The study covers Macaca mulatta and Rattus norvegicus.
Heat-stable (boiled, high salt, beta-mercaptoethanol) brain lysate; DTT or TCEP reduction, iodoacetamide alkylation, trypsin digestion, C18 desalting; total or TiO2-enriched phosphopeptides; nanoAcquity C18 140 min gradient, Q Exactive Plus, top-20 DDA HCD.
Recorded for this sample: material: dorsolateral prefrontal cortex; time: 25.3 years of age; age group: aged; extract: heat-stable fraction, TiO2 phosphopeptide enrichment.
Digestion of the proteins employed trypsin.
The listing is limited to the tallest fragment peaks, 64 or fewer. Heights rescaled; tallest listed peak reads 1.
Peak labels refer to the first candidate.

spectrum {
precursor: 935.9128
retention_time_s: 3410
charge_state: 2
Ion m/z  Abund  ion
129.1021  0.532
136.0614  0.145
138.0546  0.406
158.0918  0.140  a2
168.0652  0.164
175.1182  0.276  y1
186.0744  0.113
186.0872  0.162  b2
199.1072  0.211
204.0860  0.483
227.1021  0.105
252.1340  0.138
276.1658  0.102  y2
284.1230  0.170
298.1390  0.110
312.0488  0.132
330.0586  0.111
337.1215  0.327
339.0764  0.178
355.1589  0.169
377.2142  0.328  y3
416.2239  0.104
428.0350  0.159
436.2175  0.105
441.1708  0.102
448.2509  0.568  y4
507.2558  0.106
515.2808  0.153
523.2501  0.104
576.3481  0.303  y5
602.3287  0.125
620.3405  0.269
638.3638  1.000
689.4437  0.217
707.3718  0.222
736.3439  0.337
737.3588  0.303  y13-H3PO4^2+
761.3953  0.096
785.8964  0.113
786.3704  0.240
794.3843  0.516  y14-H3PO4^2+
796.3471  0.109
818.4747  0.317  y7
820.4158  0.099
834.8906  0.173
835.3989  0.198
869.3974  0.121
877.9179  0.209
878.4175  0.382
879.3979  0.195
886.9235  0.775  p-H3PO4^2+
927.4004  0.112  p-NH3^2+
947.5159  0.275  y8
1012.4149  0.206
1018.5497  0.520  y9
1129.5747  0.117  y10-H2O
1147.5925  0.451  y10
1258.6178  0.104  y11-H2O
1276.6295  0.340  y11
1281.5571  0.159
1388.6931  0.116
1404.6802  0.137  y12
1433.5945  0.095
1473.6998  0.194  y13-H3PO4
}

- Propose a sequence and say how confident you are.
  NANS[Phospho]QEEAEELKATTR
Posterior probability: 99%

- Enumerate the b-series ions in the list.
  b2.

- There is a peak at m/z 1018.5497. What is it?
  For m/z 1018.5497, the assignment is y9: the last 9 residues (AEELKATTR), charge 1+.